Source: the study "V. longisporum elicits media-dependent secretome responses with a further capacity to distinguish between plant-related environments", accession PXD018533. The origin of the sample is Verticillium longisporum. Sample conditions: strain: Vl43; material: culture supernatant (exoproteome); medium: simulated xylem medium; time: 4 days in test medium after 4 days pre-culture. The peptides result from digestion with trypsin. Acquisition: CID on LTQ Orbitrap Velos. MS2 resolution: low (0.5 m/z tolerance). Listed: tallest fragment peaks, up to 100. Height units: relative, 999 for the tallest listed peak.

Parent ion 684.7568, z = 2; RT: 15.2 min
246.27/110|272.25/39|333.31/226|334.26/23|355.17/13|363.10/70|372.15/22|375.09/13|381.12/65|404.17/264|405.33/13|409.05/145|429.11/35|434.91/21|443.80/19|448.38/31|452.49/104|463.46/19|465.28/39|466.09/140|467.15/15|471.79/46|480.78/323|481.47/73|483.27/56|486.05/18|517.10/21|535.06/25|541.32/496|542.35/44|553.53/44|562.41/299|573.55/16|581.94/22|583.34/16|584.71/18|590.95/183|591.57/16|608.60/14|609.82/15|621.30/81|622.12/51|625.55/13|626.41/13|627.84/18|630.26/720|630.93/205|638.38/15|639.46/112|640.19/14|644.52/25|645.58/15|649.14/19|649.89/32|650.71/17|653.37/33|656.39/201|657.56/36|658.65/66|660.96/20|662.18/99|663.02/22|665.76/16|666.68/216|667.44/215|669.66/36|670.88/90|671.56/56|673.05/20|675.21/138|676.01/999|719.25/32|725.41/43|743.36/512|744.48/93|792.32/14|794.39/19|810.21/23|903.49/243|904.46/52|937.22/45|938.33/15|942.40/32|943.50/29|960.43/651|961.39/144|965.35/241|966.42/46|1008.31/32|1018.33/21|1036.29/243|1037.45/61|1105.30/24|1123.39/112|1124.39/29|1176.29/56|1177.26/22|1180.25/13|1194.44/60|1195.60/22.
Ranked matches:
  [+27.9949]-C[+57.0215]GYGC[+57.0215]SDHASAR [90%]
Mass error: +0.6 ppm
Bond coverage: 10 of 11
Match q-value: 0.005
Neutral mass: 1367.499 Da
Order not fixed by the main ion series: G2-Y3
Peak assignments:
676.01 prec-H2O 2+
960.43 y9
743.36 y7
541.32 y5
480.78 y9 2+
562.41 y10 2+ or b10 2+
404.17 y4
903.49 y8
1036.29 b9
965.35 b8
333.31 y3
656.39 y6
590.95 y11 2+
409.05 b3
961.39 y9 isotope
466.09 b4
1123.39 b10 or y10
639.46 y6-NH3
246.27 y2
452.49 y8 2+
744.48 y7 isotope
381.12 a3
1037.45 b9 isotope
1194.44 b11
1176.29 b11-H2O
904.46 y8 isotope
966.42 b8 isotope
542.35 y5 isotope
725.41 y7-H2O
657.56 y6 isotope
942.40 y9-H2O
810.21 b7-H2O
1177.26 b11-H2O isotope
1195.60 b11 isotope
1018.33 b9-H2O
467.15 b4 isotope
405.33 y4 isotope